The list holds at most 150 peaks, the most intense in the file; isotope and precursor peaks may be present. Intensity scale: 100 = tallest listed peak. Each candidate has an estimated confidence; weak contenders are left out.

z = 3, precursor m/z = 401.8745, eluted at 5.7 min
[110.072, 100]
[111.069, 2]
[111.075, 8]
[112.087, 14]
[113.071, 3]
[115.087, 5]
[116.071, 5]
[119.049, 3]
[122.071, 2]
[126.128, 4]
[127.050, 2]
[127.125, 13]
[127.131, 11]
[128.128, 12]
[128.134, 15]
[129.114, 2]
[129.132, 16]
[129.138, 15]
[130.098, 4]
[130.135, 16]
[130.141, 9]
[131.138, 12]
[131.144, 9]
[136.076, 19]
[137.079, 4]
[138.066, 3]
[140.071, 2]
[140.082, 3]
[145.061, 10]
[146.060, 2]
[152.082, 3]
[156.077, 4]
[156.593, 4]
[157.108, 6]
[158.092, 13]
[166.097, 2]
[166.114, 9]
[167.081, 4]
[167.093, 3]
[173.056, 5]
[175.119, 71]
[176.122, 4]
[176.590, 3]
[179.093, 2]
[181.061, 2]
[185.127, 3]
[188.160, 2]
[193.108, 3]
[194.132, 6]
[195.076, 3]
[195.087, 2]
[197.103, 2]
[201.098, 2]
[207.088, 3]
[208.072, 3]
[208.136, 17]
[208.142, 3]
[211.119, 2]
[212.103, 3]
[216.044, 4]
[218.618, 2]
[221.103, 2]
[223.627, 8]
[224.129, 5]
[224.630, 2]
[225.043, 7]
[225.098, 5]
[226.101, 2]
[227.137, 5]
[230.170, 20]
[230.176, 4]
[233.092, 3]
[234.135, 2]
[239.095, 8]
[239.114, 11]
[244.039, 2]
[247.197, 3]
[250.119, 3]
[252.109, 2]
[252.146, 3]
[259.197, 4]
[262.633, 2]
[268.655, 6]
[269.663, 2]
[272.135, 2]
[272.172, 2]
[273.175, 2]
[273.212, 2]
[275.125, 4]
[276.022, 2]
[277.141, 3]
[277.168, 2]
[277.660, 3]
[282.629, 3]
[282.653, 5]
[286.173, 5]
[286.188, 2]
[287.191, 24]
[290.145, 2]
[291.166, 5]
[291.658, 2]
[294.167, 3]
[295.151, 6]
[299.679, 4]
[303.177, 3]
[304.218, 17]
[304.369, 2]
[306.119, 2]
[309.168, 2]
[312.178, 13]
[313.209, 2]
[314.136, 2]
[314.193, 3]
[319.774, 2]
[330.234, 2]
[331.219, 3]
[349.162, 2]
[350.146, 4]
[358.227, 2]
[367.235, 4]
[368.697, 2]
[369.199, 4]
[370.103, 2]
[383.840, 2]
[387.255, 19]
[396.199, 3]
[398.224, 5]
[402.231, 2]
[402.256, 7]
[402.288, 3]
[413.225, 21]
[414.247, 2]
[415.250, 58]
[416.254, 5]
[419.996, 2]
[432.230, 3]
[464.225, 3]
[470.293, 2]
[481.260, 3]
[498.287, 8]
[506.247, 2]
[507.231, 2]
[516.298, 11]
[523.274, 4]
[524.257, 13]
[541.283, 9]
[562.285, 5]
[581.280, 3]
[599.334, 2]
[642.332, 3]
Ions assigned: {"175.12": "y1 +R", "312.18": "y2 +H", "156.59": "y2²⁺", "413.23": "y3 +T", "541.28": "y4 +Q", "642.33": "y5 +T", "287.19": "b1 +[TMT6plex]-G", "415.25": "b2 +Q", "562.29": "b3 +M[Oxidation]", "157.11": "y1-H2O", "158.09": "y1-NH3", "294.17": "y2-H2O", "295.15": "y2-NH3", "523.27": "y4-H2O", "524.26": "y4-NH3", "262.63": "y4-NH3²⁺", "398.22": "b2-NH3", "498.29": "b3-CH4SO", "599.33": "b4-CH4SO", "506.25": "b7-H2O²⁺", "259.20": "a1", "387.26": "a2", "396.20": "parent-NH3³⁺", "211.12": "int(TH-CO)", "221.10": "int(TH-H2O)", "239.11": "int(TH)", "110.07": "imm. H", "112.09": "imm. R-NH3", "129.11": "imm. R", "230.17": "cleaved tag", "126.13": "reporter", "127.13": "reporter", "127.13": "reporter", "128.13": "reporter", "128.13": "reporter", "129.13": "reporter", "129.14": "reporter", "130.14": "reporter", "130.14": "reporter", "131.14": "reporter", "131.14": "reporter", "111.08": "imm. H 13C", "176.12": "y1 13C", "416.25": "b2 13C"}
Potential peptides:
1. [TMT6plex]-GQM[Oxidation]TQTHR (confidence 0.99)
PTMs: a TMT 6/10/11-plex tag on the N-terminus and oxidation on M3
Chemical formula: C45[13C]4H83N16[15N]O16S
Calculated monoisotopic mass: 1202.6029 Da
Mass error: -1.0 ppm
Intensity explained: 60%
Cleavages seen: 7 of 7
Protein: E3 ubiquitin-protein ligase RNF169 (RNF169, Q8NCN4)
Protein positions: 257-264
Species: Homo sapiens
Precursor neutral mass: 1202.602 Da

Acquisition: The material is from Homo sapiens. Experimental condition: run type: fraction series; material: cells; fraction: 3. Protease used: trypsin. Note that the data were acquired on Q Exactive HF with HCD fragmentation.